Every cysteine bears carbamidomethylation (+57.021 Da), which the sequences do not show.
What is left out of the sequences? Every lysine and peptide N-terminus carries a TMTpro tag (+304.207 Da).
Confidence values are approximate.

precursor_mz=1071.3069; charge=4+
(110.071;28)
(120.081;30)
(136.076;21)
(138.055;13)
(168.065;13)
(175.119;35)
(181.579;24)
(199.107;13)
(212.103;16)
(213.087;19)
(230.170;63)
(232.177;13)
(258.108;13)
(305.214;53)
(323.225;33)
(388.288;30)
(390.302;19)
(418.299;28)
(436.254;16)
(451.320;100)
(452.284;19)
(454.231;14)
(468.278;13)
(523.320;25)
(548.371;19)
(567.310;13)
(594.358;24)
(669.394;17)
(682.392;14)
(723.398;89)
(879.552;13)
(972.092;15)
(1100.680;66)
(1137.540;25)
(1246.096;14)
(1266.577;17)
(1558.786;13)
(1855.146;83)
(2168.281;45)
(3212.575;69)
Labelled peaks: b4+ = 723.398, y14+ = 1855.146, y10+ = 1100.680, whole tag = 305.214, y17+ = 2168.281, y1+ = 175.119, Imm-F = 120.081, b8+ = 1137.540, b2+ = 523.320, b3+ = 594.358, b1+ = 452.284, b9+ = 1266.577, y13++ = 879.552
Best match: FAAEPDSDEDGEETVAFPESPPQKPTVFVVVLAR (highly likely, 90%)
Modified residues: only the fixed ones
Precursor mass error: +0.2 ppm
Explained intensity: 44%
Backbone bonds with an ion: 11 of 33
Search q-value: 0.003
Protein match: Procollagen galactosyltransferase 2 (Colgalt2, Q6NVG7)
Residues whose order the peaks leave open: P5-D8, D10-F17, P18-S20, P22-K24, P25-A33

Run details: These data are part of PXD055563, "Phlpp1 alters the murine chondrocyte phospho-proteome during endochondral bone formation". The sample was obtained from Mus musculus. Recorded for this sample: material: chondrocytes; extract: total protein (unenriched); fraction: 07. Enzyme: trypsin. Instrument: Orbitrap Fusion Lumos.